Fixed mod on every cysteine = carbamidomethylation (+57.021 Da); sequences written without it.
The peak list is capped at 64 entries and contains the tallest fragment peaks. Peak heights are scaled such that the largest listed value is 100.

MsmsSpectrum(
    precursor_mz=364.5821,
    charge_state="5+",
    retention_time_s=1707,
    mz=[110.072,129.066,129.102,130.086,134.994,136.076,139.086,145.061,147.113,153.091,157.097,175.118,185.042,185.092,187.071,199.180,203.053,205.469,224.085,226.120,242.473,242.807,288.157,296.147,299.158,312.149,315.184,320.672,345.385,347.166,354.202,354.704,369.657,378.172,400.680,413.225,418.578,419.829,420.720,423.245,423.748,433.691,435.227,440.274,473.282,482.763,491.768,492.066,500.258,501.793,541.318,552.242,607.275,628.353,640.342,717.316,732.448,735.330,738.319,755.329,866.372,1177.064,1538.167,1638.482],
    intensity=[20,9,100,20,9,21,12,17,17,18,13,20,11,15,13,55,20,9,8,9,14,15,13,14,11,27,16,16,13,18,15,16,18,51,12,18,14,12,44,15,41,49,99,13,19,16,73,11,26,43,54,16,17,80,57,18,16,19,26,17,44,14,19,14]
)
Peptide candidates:
1) MKEYGEQIDPSTHRK 99%
Modified residues: none | Chemical formula: C77H123N23O26S | Error: +0.6 ppm | Explained intensity: 36% | Cleavages seen: 9 of 14 | Protein match: Protein canopy homolog 2 (CNPY2, Q9Y2B0) | Protein positions: 89-103 | Protein's organism: Homo sapiens | Stretches of unproven order: M1-Y4, G5-E6, H13-R14
Peak labels: 110.072: imm H | 129.102: y_1-H2O | 130.086: y_1-NH3 | 136.076: imm Y | 147.113: y_1 | 242.473: y_6+++ | 354.202: y_6-H2O++ | 369.657: b_6++ | 420.720: y_7++ | 423.245: y_3-NH3 | 433.691: b_7++ | 440.274: y_3 | 541.318: y_4 | 552.242: b_4 | 628.353: y_5 | 738.319: b_6 | 866.372: b_7

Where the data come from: Source species: Homo sapiens. Enzyme: trypsin. Fragmented by HCD.